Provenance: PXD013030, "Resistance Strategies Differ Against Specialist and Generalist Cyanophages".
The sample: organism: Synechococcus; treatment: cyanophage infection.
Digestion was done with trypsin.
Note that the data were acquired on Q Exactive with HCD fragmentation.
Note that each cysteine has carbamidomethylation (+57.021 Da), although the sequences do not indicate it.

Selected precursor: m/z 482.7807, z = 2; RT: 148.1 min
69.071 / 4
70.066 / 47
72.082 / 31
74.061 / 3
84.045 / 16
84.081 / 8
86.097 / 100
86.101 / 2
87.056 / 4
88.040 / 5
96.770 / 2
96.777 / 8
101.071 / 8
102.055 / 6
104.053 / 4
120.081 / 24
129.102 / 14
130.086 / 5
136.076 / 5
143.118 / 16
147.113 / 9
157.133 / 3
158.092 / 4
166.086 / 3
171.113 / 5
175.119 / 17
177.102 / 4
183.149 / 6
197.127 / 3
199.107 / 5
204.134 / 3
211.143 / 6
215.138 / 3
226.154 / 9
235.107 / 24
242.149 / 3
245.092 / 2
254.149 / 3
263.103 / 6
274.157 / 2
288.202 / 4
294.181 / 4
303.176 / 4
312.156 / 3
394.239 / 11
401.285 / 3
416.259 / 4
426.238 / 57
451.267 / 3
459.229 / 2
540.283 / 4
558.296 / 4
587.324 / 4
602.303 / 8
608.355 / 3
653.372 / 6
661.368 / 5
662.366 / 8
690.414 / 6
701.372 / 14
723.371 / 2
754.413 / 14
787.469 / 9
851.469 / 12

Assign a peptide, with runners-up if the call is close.
IPTLM(+15.99)VFK - 99%

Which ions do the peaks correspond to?
86.10: imm(L/I), 426.24: y7++, 70.07: imm(P), 72.08: imm(V), 120.08: imm(F), 754.41: y6, 129.10: y1-H2O, 851.47: y7, 394.24: y7-CH4SO++, 147.11: y1, 787.47: y7-CH4SO, 84.08: imm(K-NH3), 183.15: a2, 690.41: y6-CH4SO, 653.37: y5, 211.14: b2, 171.11: PT-CO internal, 130.09: y1-NH3, 199.11: PT internal, 294.18: y2, 540.28: y4, 104.05: imm(M), 558.30: PTLM(+15.99)V internal, 74.06: imm(T), 197.13: TL-H2O internal, 215.14: TL internal, 459.23: PTLM(+15.99) internal

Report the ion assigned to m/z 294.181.
The peak at m/z 294.181 comes from y2, that is, the last 2 residues (FK), charge 1+.

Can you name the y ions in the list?
y1, y2, y4, y5, y6 and y7.

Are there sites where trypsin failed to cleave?
Zero missed sites.

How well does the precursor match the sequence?
By calculation the m/z is 482.7804, which means an error of +0.5 ppm.